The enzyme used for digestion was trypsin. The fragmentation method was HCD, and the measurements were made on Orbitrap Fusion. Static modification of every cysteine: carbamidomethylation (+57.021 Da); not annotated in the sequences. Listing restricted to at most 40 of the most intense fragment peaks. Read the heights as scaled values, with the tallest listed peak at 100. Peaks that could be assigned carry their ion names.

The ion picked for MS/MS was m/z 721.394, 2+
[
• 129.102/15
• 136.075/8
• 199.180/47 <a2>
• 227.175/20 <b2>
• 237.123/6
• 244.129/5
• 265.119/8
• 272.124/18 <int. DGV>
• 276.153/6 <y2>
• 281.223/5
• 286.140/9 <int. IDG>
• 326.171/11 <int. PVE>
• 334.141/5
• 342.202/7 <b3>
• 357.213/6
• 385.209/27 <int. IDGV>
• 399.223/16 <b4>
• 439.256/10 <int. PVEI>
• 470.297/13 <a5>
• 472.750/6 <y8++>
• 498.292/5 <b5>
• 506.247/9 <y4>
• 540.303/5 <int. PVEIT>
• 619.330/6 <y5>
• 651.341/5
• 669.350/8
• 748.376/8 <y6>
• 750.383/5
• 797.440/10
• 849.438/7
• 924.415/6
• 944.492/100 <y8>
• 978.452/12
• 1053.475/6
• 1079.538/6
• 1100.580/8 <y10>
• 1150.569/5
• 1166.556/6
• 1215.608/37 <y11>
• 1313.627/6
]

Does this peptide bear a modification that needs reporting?
Modifications to report: none.

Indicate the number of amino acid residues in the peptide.
It contains 13 residues.

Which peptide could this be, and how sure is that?
IIDGVPVEITEKE
How sure: almost certain

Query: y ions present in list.
y2, y4, y5, y6, y8, y10 and y11.